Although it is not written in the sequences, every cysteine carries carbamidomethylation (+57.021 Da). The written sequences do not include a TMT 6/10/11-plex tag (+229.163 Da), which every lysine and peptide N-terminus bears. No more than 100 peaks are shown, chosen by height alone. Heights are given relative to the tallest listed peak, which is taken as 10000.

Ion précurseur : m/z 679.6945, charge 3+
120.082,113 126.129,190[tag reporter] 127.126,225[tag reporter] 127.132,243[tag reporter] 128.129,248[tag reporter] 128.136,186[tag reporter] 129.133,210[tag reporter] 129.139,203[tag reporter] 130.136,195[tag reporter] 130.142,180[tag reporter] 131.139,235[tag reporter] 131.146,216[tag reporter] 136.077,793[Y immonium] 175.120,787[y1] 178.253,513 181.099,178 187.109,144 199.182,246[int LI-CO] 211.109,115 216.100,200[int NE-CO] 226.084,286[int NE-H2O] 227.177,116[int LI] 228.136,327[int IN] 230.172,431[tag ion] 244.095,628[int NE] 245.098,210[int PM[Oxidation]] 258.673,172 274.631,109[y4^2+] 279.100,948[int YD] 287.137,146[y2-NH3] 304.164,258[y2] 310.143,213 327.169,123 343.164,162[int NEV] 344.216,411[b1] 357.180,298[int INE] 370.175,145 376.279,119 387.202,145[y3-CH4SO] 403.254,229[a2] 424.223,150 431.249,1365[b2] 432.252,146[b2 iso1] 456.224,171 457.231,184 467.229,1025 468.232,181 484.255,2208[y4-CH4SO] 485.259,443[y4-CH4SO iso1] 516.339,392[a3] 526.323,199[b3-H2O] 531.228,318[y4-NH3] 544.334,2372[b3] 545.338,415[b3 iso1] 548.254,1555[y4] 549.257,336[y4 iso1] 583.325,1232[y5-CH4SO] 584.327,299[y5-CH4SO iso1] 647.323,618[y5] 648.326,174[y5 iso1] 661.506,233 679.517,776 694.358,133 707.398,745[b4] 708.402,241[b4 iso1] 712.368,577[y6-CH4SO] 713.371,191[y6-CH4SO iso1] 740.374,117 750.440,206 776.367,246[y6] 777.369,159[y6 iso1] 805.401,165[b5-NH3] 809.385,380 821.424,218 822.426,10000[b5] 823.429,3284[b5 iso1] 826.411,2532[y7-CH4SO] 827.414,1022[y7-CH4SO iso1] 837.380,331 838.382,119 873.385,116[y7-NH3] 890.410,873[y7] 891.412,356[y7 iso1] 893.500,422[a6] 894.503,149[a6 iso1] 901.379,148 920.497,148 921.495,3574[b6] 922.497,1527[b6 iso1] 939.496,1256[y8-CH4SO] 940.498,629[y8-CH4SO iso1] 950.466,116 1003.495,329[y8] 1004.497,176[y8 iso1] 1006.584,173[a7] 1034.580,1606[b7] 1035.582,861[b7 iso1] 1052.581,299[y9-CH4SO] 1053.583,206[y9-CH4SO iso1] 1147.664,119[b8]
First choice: NSIYDVLINEVPM[Oxidation]ER
Posterior probability: 0.99
Formula: C86[13C]4H146N21[15N]O29S | Calculated mass: 2036.0451 Da | Error: +8.1 ppm | Explained intensity: 89% | Cleavages seen: 13 of 14 | Species: Desulfitobacterium hafniense | Precursor neutral mass: 2036.062 Da

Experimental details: The sample was sourced from Desulfitobacterium hafniense DCB-2. Proteins were proteolysed with trypsin. Spectra from Orbitrap Fusion Lumos, fragmentation method HCD.